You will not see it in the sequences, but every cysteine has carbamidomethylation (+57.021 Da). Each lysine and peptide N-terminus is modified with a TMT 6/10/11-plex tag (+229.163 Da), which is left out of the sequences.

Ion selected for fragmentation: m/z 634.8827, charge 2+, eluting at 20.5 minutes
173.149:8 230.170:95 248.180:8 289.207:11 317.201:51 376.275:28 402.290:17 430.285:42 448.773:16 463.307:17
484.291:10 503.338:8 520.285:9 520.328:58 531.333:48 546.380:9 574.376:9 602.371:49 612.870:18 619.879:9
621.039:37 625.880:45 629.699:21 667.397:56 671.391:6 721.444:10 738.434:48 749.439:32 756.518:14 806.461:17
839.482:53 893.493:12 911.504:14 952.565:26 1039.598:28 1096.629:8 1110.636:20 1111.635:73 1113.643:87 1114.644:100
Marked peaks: whole tag = 230.170, y3 = 520.328, y4 = 667.397, y6 = 839.482, b1 = 317.201, b4 = 602.371, y5 = 738.434, b3 = 531.333, precursor-H2O^2 = 625.880, b2 = 430.285, b5 = 749.439, y1 = 376.275, y7 = 952.565, a2 = 402.290, b6 = 806.461, y2 = 463.307, b7 = 893.493, a1 = 289.207, a5 = 721.444, a4 = 574.376, a3 = 503.338
Top hit: SLTAFGSK
Estimated probability: 0.99
Competing matches: nothing close
Theoretical neutral mass: 1267.7542 Da
Error: -2.6 ppm
Share of listed intensity explained: 60%
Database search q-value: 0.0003
Protein: Amidohydrolase-related domain-containing protein (CTHT_0019320, G0S318)
Organism: Chaetomium thermophilum

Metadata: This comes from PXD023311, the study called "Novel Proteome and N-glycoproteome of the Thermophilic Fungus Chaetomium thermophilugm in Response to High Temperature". Species sampled: Thermochaetoides thermophila. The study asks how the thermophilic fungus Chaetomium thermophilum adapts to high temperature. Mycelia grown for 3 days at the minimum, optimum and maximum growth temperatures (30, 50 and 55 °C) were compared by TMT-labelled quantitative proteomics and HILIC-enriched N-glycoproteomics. Conditions of this sample: strain: CGMCC 3.17990; material: mycelium; medium: CCM medium; time: 3 days growth; temperature: 30, 50 and 55 °C mixed in one TMT set; fraction: 7. The digest was prepared with trypsin. Which instrument and fragmentation? Q Exactive Plus and HCD.